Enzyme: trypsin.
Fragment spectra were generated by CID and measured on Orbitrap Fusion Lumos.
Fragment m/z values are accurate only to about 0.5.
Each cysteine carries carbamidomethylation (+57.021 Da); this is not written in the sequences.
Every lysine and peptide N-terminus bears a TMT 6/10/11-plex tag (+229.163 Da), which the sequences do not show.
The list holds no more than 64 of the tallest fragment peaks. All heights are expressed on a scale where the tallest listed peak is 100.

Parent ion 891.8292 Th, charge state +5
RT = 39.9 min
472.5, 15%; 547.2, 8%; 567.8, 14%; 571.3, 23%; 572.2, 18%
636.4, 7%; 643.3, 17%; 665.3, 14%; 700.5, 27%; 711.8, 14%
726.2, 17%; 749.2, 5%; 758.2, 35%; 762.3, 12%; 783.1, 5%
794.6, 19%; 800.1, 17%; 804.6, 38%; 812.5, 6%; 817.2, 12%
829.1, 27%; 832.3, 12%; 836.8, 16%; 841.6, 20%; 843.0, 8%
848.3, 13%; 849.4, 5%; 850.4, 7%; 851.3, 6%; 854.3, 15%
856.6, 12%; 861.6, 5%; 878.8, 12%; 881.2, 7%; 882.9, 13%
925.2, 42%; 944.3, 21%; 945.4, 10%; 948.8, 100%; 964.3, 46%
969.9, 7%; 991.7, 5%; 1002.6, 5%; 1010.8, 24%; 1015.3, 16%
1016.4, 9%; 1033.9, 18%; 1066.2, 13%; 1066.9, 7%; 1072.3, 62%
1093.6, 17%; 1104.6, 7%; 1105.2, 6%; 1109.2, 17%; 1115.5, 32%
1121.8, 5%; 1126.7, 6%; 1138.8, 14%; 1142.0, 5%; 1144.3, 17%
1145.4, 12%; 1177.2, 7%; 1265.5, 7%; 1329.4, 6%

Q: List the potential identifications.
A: NQVEEDAEDS(ph)GEADDEEKPEIHKPGQNSFSK
Confidence in the match: confident, 98%

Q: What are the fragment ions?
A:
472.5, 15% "unknown"; 547.2, 8% "y8++"; 567.8, 14% "unknown"; 571.3, 23% "b3+"; 572.2, 18% "unknown"
636.4, 7% "unknown"; 643.3, 17% "unknown"; 665.3, 14% "unknown"; 700.5, 27% "unknown"; 711.8, 14% "unknown"
726.2, 17% "unknown"; 749.2, 5% "unknown"; 758.2, 35% "unknown"; 762.3, 12% "unknown"; 783.1, 5% "unknown"
794.6, 19% "y10++"; 800.1, 17% "unknown"; 804.6, 38% "unknown"; 812.5, 6% "unknown"; 817.2, 12% "unknown"
829.1, 27% "b5+"; 832.3, 12% "unknown"; 836.8, 16% "unknown"; 841.6, 20% "unknown"; 843.0, 8% "unknown"
848.3, 13% "y16+++"; 849.4, 5% "unknown"; 850.4, 7% "unknown"; 851.3, 6% "unknown"; 854.3, 15% "unknown"
856.6, 12% "unknown"; 861.6, 5% "unknown"; 878.8, 12% "unknown"; 881.2, 7% "unknown"; 882.9, 13% "unknown"
925.2, 42% "y18+++"; 944.3, 21% "b6+"; 945.4, 10% "b6+ isotope"; 948.8, 100% "y19+++ or b15-H2O++"; 964.3, 46% "y13++"
969.9, 7% "b22-H3PO4+++"; 991.7, 5% "unknown"; 1002.6, 5% "unknown"; 1010.8, 24% "y21+++"; 1015.3, 16% "b7+"
1016.4, 9% "b7+ isotope"; 1033.9, 18% "unknown"; 1066.2, 13% "y22+++"; 1066.9, 7% "unknown"; 1072.3, 62% "unknown"
1093.6, 17% "y8+"; 1104.6, 7% "y23+++"; 1105.2, 6% "unknown"; 1109.2, 17% "unknown"; 1115.5, 32% "unknown"
1121.8, 5% "unknown"; 1126.7, 6% "unknown"; 1138.8, 14% "unknown"; 1142.0, 5% "unknown"; 1144.3, 17% "b8+"
1145.4, 12% "b8+ isotope"; 1177.2, 7% "unknown"; 1265.5, 7% "unknown"; 1329.4, 6% "unknown"

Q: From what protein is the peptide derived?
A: WD repeat and HMG-box DNA-binding protein 1 (WDHD1, O75717), residues 859 to 889.

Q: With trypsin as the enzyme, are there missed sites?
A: No site was missed.